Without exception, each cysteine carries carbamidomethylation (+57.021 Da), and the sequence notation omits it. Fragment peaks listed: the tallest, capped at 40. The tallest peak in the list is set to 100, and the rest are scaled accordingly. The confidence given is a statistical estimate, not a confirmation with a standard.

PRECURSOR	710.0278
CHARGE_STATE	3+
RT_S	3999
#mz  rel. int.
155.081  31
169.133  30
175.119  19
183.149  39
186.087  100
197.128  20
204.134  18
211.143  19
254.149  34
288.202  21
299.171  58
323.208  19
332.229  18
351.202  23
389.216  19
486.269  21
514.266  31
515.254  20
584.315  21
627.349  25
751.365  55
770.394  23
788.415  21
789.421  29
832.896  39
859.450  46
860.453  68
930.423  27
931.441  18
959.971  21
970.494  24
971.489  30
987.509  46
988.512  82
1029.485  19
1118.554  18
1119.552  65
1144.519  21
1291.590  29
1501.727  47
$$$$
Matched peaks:
204.134: y2
332.229: y3
584.315: y5
770.394: y6
930.423: y7
1029.485: y8
515.254: y8^2
1144.519: y9
1291.590: y10
1501.727: y12
751.365: y12^2
832.896: y13^2
211.143: b2
627.349: b6
183.149: a2
254.149: int(GPV)
351.202: int(PGPV)
514.266: int(PGPVY)
Match: LPGPVYPIFDVCWHDKGK - very strong
Elemental formula: C101H146N24O25S; Calculated monoisotopic mass: 2127.0612 Da; Precursor mass error: +0.2 ppm; Matched intensity: 39%; Protein's organism: Mus musculus; Observed mass: 2127.062 Da
Looks chimeric with: ANLMQAEIEELR (2+, m/z 708.86): y1 175.119, b2 186.087, y2 288.202, b3 299.171, y6 788.415, y7 859.450, y8 987.509, y9 1118.554

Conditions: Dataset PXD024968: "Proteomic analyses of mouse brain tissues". Sample origin: Mus musculus. Proteins were proteolysed with trypsin. Fragmentation was carried out by HCD, with Q Exactive HF as the instrument.